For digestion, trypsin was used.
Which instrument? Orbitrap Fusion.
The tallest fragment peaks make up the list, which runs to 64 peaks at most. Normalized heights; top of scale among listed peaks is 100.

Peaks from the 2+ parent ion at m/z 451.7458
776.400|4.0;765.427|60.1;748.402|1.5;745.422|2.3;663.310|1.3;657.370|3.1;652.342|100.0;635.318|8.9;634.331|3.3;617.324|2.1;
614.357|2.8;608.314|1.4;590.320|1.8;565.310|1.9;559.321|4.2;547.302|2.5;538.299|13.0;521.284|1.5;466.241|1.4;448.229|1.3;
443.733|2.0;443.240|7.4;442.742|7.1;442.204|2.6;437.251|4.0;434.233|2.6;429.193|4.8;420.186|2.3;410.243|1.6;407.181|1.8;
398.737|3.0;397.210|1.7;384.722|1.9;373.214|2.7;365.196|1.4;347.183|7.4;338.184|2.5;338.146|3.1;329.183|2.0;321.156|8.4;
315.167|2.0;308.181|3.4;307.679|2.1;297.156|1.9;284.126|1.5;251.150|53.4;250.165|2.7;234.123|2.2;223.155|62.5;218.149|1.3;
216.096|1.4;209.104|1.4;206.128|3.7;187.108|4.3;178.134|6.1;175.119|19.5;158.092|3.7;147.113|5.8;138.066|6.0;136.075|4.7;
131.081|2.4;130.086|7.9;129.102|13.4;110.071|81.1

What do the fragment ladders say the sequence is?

A neutral mass of 901.477 Da follows from the precursor at m/z 451.7458 with charge 2+.

y ladder as read from the C-terminus, with water plus a proton (19.018) as the base:
y1 175.119: +156.101 = R
y2 338.184: +163.065 = Y
y3 437.251: +99.067 = V
y4 538.299: +101.048 = T
y5 652.342: +114.043 = N
y6 765.427: +113.085 = L/I
Last y -> MH+ (whole peptide): 137.06 = H

In the b series, reading runs from the N-terminus and begins at a proton (1.007):
b2 251.150: +250.143 = a gap that may be H + L/I (this step gives no order)
b3 365.196: +114.046 = N
b4 466.241: +101.045 = T
b5 565.310: +99.069 = V
From: last b ion; to: whole peptide (MH+ - H2O); difference: 319.16 = a gap that may be R + Y (this step gives no order)

It matches HLNTVYR, which is 901.477 Da by calculation. The ladders do not distinguish L from I.

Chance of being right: 99%
Assignments: Imm-H (110.071); Imm-Y (136.075); y1-NH3 (158.092); y1 (175.119); NT internal (216.096); a2 (223.155); b2 (251.150); NTV-H2O internal (297.156); NTV internal (315.167); y2-NH3 (321.156); LNT internal (329.183); y2 (338.184); b3-H2O (347.183); b3 (365.196); y3 (437.251); precursor-H2O++ (442.742); precursor-H2O++ isotope (443.240); b4-H2O (448.229); b4 (466.241); y4 (538.299); b5-H2O (547.302); b5 (565.310); y5-H2O (634.331); y5-NH3 (635.318); y5 (652.342); y6-NH3 (748.402); y6 (765.427)